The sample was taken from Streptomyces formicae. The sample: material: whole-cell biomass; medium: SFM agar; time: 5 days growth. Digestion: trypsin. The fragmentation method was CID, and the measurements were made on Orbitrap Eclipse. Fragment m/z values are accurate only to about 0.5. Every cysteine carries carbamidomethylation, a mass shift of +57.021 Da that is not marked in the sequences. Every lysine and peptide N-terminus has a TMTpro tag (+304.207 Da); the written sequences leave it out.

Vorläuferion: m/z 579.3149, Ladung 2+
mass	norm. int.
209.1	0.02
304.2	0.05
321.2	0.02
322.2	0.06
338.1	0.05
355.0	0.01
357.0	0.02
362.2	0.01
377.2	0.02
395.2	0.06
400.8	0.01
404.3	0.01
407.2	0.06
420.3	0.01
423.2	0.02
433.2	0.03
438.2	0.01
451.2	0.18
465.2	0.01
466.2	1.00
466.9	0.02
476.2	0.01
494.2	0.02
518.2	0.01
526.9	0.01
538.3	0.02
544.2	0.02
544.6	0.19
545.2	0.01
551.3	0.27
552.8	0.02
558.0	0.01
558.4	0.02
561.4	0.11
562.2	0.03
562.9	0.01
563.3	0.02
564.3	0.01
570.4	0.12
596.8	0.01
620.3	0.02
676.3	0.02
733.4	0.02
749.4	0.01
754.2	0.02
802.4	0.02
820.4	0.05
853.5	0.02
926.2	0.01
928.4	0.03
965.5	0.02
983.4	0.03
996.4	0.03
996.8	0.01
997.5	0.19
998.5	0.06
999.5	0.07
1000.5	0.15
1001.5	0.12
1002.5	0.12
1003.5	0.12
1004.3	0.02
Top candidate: GGGSLGSYR, probability 90%
Modifications: only the fixed ones
Elemental formula: C43[13C]7H81N13[15N]2O16
Calculated mass: 1156.6161 Da
Precursor error: -0.8 ppm
Share of listed intensity explained: 9%
Backbone bonds with an ion: 3 of 8
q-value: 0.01
Protein: Uncharacterized protein (KY5_6373, A0A291QI48)
Location: 513-521
Organism: Streptomyces formicae
Observed mass: 1156.615 Da
Order taken from the database: G1-L5, G6-S7
Fragment ions:
* 338.1 = y2 +YR
* 676.3 = b5
* 820.4 = b7 +GS
* 983.4 = b8 +Y
* 407.2 = y3-18
* 570.4 = precursor-18^2